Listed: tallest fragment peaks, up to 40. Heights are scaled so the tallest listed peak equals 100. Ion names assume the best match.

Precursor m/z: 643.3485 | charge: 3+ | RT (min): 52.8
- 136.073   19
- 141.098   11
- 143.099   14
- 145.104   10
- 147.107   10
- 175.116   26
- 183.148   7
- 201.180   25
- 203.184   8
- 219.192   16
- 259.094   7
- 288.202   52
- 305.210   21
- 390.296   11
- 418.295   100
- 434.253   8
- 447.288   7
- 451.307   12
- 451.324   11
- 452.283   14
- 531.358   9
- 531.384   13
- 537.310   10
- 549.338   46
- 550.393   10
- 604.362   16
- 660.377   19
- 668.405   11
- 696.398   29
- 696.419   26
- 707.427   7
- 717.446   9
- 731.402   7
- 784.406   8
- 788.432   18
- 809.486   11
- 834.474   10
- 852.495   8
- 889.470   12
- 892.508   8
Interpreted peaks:
175.116 y1
288.202 y2
305.210 tag ion
390.296 a1
418.295 b1
549.338 b2
660.377 y6
668.405 a3
696.398 b3
731.402 y7
788.432 y8
809.486 b4
889.470 y9
Ranked matches:
1) (itraq8)-LMFLTETGAGSLDLR (confidence 0.99)
PTMs: an iTRAQ 8-plex tag on the N-terminus
Molecular formula: C78[13C]7H142N21[15N]O26S
Error: -8.0 ppm
Bonds covered: 10 of 14
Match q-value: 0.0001
Source protein: Uncharacterized protein (Ahy_B06g086101, A0A444YWS5)
Residues: 328-342
Neutral mass: 1927.024 Da
Residues the ladder does not order: T5-E6, G10-D13

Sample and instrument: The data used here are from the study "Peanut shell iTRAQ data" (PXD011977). The origin of the sample is Arachis hypogaea. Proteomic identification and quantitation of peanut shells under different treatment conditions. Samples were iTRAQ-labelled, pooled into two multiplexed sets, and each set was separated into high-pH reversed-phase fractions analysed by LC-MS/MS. Experimental condition: run type: fraction series; material: shell; extract: high-pH reversed-phase peptide fraction; itraq channels: mixed treatment conditions. Protease used: trypsin. For these measurements the instrument was TripleTOF 5600.